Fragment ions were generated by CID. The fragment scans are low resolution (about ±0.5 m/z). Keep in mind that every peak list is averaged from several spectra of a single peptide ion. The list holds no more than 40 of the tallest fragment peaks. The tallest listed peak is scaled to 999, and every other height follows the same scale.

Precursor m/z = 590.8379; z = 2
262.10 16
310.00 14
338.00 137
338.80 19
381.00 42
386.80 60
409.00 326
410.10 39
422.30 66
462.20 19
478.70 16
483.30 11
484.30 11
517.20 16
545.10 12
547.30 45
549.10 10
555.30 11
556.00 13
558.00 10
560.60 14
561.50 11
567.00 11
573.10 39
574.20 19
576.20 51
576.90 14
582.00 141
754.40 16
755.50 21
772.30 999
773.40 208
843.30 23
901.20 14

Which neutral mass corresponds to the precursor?
1179.661 Da. Working: subtract the proton mass 1.00728 from the m/z, then multiply by 2.

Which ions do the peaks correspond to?
y5 (576.20), y7 +PV (772.30), y7(2+) (386.80), y8 +A (843.30), y8(2+) (422.30), b3 +Q(-17.03)LL (338.00), b4 +A (409.00), a4 (381.00), parent-18(2+) (582.00), b4 M+1 (410.10), y7 M+1 (773.40)

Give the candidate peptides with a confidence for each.
Q(-17.03)LLAPVNSISR 0.99

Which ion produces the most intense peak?
The peak at m/z 772.30 belongs to y7, i.e. the last 7 residues (PVNSISR), charge 1+.

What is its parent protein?
Glutathione S-transferase GstA (gstA, P0A9D2), residues 81 to 91.